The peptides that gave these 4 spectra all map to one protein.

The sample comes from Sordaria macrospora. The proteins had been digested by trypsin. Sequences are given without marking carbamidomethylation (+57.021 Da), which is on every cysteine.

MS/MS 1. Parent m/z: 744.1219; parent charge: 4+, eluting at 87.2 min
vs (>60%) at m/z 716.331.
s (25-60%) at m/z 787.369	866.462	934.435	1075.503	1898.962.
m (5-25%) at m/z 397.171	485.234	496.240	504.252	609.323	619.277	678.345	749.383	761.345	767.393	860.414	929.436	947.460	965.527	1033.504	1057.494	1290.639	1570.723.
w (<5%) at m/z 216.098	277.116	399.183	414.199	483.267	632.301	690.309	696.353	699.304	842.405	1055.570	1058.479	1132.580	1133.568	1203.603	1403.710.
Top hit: APSTQFEVSQPPSDVISAVVFAPDNTNR (99%)
Annotation:
716.331	y_6
934.435	y_8
787.369	y_7
1075.503	b_10
1898.962	y_18
761.345	b_7
860.414	b_8
1033.504	y_9
504.252	y_4
929.436	b_9-H2O
397.171	internal-PPSD
496.240	internal-PPSDV
1290.639	y_12
609.323	internal-PPSDVI
1570.723	b_15
1057.494	b_10-H2O
619.277	y_5
485.234	b_5
632.301	b_6
1058.479	b_10-NH3
1132.580	y_10
690.309	internal-PSTQFE
1403.710	y_13
699.304	y_6-NH3
414.199	internal-PSTQ
842.405	b_8-H2O
277.116	internal-FE
216.098	internal-SQ
399.183	internal-PSDV
1203.603	y_11

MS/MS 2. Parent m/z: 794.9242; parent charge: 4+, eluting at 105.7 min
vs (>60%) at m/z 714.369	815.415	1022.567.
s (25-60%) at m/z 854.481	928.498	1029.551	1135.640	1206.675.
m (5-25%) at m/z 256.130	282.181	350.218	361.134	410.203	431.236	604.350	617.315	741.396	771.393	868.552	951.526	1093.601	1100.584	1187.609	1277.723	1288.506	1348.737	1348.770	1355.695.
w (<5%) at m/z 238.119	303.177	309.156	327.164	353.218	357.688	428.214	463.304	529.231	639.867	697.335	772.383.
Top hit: LVHIYDLPALAAALSSADPASATITPWQQR (99%)
Annotation:
714.369	y_5
815.415	y_6
1022.567	b_9
1029.551	y_8
854.481	b_7
1206.675	b_11
928.498	y_7
1135.640	b_10
1355.695	y_12
1187.609	y_10
1277.723	b_12
1100.584	y_9
617.315	y_4
741.396	b_6
951.526	b_8
350.218	b_3
771.393	y_14^2+
256.130	internal-PAS
361.134	internal-SSAD
1348.770	b_13
431.236	y_3
282.181	internal-LPA
238.119	internal-PAS-H2O
463.304	b_4
309.156	y_4^2+
357.688	y_5^2+
353.218	internal-PALA
327.164	internal-PASA
303.177	y_2
697.335	y_5-NH3
428.214	internal-PASAT

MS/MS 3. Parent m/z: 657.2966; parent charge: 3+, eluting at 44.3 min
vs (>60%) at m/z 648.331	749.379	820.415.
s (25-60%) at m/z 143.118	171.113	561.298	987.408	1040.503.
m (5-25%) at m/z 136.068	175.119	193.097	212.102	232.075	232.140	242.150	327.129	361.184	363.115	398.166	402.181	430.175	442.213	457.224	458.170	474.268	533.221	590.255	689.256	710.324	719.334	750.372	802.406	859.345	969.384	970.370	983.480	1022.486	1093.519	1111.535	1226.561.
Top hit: AVACMPNDAGYATSSIEGR (99%)
Annotation:
749.379	y_7
820.415	y_8
648.331	y_6
561.298	y_5
1040.503	y_10
987.408	b_10
171.113	b_2
143.118	a_2
232.140	y_2
327.129	internal-PND
232.075	internal-AC
802.406	y_8-H2O
474.268	y_4
983.480	y_9
859.345	b_8
361.184	y_3
533.221	b_5
1022.486	y_10-H2O
212.102	internal-PN
398.166	internal-PNDA
458.170	internal-MPND
242.150	b_3
710.324	y_14-H2O^2+
402.181	b_4
969.384	b_10-H2O
363.115	internal-ACM
970.370	b_10-NH3
1226.561	y_12
1093.519	y_11-H2O
1111.535	y_11
175.119	y_1
719.334	y_14^2+

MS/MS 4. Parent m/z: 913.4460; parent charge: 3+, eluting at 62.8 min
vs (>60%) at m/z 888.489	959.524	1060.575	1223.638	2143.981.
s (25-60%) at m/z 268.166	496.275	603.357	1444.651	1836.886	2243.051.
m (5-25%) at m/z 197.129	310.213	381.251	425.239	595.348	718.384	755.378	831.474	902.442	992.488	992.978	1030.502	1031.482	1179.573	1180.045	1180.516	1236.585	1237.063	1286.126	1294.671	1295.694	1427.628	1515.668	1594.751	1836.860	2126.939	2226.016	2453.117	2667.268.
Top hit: APVLDVCFGANGNEAYTAGLDNSVKR (99%)
Annotation:
1060.575	y_10
888.489	y_8
1223.638	y_11
2143.981	y_20
959.524	y_9
1444.651	b_14
1836.886	y_18
268.166	b_3
603.357	y_5
2243.051	y_21
496.275	b_5
718.384	y_6
2126.939	y_20-NH3
1294.671	y_12
425.239	internal-PVLD
595.348	b_6
381.251	b_4
197.129	internal-PV
902.442	b_8
992.488	y_19^2+
755.378	b_7
1030.502	b_10
310.213	internal-PVL
1427.628	b_14-NH3
2226.016	y_21-NH3
831.474	y_7
2667.268	y_25

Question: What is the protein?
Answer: Mitotic checkpoint protein BUB3 (SMACR_04766, A0A8S9A0V2).

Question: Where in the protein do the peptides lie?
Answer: APSTQFEVSQPPSDVISAVVFAPDNTNR (2-29), APVLDVCFGANGNEAYTAGLDNSVKR (61-86), LVHIYDLPALAAALSSADPASATITPWQQR (164-193), AVACMPNDAGYATSSIEGR (203-221).

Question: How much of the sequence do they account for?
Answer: They account for 103 of the protein's 353 residues (29%).